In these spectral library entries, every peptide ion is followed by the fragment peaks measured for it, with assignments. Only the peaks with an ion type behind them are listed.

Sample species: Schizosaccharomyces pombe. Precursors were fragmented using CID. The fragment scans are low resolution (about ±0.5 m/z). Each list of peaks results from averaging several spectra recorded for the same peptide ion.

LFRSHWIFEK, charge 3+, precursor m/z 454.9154
• 723.50;21 [y5 isotope]
• 722.50;48 [y5]
• 642.40;26 [b5 isotope]
• 641.40;82 [b5]
• 625.50;80 [y9++]
• 608.90;59 [b9++]
• 552.10;40 [y8++]
• 537.30;31 [y4 isotope]
• 536.30;88 [y4]
• 471.00;50 [b7++]
• 423.30;58 [y3]
• 414.30;100 [b6++]
• 321.30;46 [b5++]
Chance of being right: 99%

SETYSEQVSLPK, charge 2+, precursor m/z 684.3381
• 1151.60;17 [y10]
• 1124.50;56 [b10]
• 1106.40;51 [b10-H2O]
• 1050.40;14 [y9]
• 1011.40;22 [b9]
• 993.50;12 [b9-H2O]
• 924.30;19 [b8]
• 906.30;11 [b8-H2O]
• 887.40;26 [y8]
• 800.50;8 [y7]
• 675.20;100 [precursor-H2O++]
• 671.40;20 [y6]
• 653.40;8 [y6-H2O]
• 576.40;28 [y10++]
• 567.50;20 [y10-H2O++]
• 543.50;8 [y5]
• 463.10;7 [b4-H2O]
• 444.30;26 [y4]
• 357.30;21 [y3]
• 244.20;33 [y2]
• 226.20;6 [y2-H2O]
Chance of being right: 99%

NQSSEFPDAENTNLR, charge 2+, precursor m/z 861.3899
• 1480.50;4 [y13 isotope]
• 1479.70;12 [y13]
• 1392.70;9 [y12]
• 1305.60;10 [y11]
• 1177.50;7 [y10 isotope]
• 1176.60;40 [y10]
• 1105.40;5 [b10]
• 1030.60;23 [y9 isotope]
• 1029.40;100 [y9]
• 932.70;10 [y8]
• 817.60;14 [y7]
• 746.30;6 [y6]
• 740.30;6 [y13++]
• 693.20;10 [b6]
• 677.60;4 [b6-NH3 isotope]
• 676.40;12 [b6-NH3]
• 617.50;9 [y5]
• 546.10;5 [b5]
• 528.40;7 [b5-H2O]
• 399.10;5 [b4-H2O]
Chance of being right: 99%

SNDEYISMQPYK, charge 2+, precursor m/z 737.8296
• 1328.50;21 [b11]
• 1273.40;11 [y10]
• 1158.60;9 [y9]
• 1068.40;47 [b9]
• 1050.50;13 [b9-H2O]
• 1029.50;41 [y8]
• 940.50;12 [b8]
• 866.40;71 [y7]
• 809.30;13 [b7]
• 792.30;7 [b7-NH3]
• 753.40;100 [y6]
• 705.20;54 [b6-NH3]
• 704.40;23 [b6-H2O]
• 609.20;17 [b5]
• 591.30;12 [b5-H2O]
• 581.20;5 [a5]
• 535.20;20 [y4]
• 518.30;10 [y4-NH3]
• 446.10;7 [b4]
• 429.20;5 [b4-NH3]
• 407.30;38 [y3]
• 317.20;5 [b3]
Chance of being right: 99%